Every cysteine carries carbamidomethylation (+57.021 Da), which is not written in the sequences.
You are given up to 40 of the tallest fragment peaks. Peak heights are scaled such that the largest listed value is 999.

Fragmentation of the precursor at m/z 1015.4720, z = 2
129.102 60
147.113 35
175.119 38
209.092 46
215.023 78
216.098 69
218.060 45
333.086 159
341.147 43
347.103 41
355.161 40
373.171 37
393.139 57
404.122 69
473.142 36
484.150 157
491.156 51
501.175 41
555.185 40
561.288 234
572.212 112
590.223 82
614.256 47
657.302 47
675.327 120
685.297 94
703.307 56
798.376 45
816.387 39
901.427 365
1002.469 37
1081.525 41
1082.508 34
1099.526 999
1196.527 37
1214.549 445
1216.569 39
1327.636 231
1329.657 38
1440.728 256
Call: GCDASVLLDPTPENPSTEK, probability 99%
PTMs: only the fixed ones
Formula: C84H136N22O34S
Monoisotopic mass: 2028.9310 Da
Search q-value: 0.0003
Protein match: Peroxidase (LOC100844881, I1HMS9)
Precursor neutral mass: 2028.929 Da
Stretches of unproven order: G1-C2, P12-E13, P15-E18
Ions assigned: y1-H2O (129.102), y1 (147.113), b2 (218.060), b3 (333.086), internal PEN (341.147), internal CDA (347.103), internal DASV (373.171), b4 (404.122), b5-H2O (473.142), b5 (491.156), y5 (561.288), b6-H2O (572.212), b6 (590.223), y6 (675.327), b7-H2O (685.297), b7 (703.307), b8-H2O (798.376), b8 (816.387), y8 (901.427), y9 (1002.469), y10-H2O (1081.525), y10-NH3 (1082.508), y10 (1099.526), y11 (1214.549), y12 (1327.636), y13 (1440.728)

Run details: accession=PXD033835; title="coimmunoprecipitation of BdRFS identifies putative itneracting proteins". Derived from Brachypodium distachyon. Experimental condition: material: leaf; health: healthy; extract: co-immunoprecipitation eluate, in-gel trypsin digest. Protease for the digest: trypsin. Acquisition was done on Q Exactive HF. Peaks come from MaxQuant's processed lists, in which most multiply charged fragments are given as 1+.